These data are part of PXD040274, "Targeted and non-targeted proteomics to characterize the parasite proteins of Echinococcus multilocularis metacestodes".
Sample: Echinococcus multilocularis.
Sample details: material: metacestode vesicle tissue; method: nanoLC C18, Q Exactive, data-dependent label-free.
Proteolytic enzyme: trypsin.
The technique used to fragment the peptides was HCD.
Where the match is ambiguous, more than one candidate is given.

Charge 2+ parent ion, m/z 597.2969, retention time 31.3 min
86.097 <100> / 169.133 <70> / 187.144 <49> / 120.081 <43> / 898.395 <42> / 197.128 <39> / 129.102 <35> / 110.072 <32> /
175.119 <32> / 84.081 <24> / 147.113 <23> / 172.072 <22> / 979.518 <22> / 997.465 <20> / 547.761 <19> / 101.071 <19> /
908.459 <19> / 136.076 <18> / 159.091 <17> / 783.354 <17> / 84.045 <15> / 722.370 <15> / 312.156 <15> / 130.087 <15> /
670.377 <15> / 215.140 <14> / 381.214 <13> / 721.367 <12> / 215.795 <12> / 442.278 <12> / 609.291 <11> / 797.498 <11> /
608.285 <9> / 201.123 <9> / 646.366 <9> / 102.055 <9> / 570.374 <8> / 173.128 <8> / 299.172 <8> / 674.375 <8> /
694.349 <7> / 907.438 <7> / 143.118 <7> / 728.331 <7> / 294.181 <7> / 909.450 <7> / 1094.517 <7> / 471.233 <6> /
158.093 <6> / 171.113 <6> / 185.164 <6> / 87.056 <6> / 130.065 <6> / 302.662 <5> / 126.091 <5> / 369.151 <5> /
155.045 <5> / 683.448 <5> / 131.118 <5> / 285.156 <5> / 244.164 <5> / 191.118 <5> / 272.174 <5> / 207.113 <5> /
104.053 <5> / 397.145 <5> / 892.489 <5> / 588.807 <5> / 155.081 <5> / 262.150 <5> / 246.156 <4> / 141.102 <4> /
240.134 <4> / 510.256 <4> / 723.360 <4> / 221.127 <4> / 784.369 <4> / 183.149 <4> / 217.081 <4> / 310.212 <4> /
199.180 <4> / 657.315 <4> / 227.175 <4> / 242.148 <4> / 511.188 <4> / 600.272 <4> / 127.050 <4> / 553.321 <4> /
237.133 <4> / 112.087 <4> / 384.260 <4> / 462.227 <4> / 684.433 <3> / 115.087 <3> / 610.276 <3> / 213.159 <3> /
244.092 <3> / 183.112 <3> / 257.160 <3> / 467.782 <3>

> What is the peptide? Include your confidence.
1. VPVDWSESFK [0.99]

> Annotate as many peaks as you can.
147.113 -> y_1; 294.181 -> y_2; 381.214 -> y_3; 510.256 -> y_4; 898.395 -> y_7; 997.465 -> y_8; 1094.517 -> y_9; 547.761 -> y_9^2; 197.128 -> b_2; 129.102 -> y_1-H2O; 130.087 -> y_1-NH3; 169.133 -> a_2; 312.156 -> internal PVD; 84.045 -> imm. E-H2O; 84.081 -> imm. K-NH3; 102.055 -> imm. E; 120.081 -> imm. F; 159.091 -> imm. W

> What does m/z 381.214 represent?
The signal at m/z 381.214 corresponds to y_3, namely the last 3 residues (SFK), charge 1+.